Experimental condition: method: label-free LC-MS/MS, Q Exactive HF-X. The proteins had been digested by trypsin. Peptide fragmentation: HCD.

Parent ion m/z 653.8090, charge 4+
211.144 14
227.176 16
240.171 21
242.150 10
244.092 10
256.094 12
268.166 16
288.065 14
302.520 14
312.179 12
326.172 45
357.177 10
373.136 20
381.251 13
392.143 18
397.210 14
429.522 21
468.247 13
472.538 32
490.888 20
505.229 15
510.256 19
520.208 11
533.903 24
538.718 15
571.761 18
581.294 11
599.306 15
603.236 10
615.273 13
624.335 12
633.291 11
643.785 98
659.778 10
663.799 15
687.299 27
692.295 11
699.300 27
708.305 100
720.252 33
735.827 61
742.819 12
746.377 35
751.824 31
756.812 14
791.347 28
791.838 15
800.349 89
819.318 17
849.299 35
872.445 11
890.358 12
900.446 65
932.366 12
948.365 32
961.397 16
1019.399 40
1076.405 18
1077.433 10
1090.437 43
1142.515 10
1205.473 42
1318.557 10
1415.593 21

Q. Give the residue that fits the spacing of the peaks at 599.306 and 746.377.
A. For a gap of 147.071, the match is phenylalanine (F), with residue mass 147.068.

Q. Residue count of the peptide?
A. 21 residues.

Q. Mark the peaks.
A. 312.179 y2, 720.252 y3, 849.299 y4, 948.365 y5, 1019.399 y6, 1090.437 y7, 1205.473 y8, 603.236 y8(2+), 1318.557 y9, 659.778 y9(2+), 1415.593 y10, 708.305 y10(2+), 472.538 y10(3+), 751.824 y11(2+), 800.349 y12(2+), 533.903 y12(3+), 227.176 b2, 599.306 b5, 746.377 b6, 900.446 b8, 699.300 y10-H2O(2+), 742.819 y11-H2O(2+), 791.347 y12-H2O(2+), 791.838 y12-NH3(2+), 581.294 b5-H2O, 211.144 int IP, 242.150 int LQ, 244.092 int QD, 268.166 int PGI, 326.172 int PLD, 357.177 int LQD, 373.136 int QDE, 392.143 int DEF, 397.210 int PLDA, 468.247 int PLDAA, 510.256 int PSPLD, 520.208 int QDEF

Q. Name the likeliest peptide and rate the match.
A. LLQDEFPGIPSPLDAAVEC[Glutathione]HR - 0.90

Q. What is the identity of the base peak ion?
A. For m/z 708.305, the assignment is y10(2+): the last 10 residues (PLDAAVECHR), charge 2+.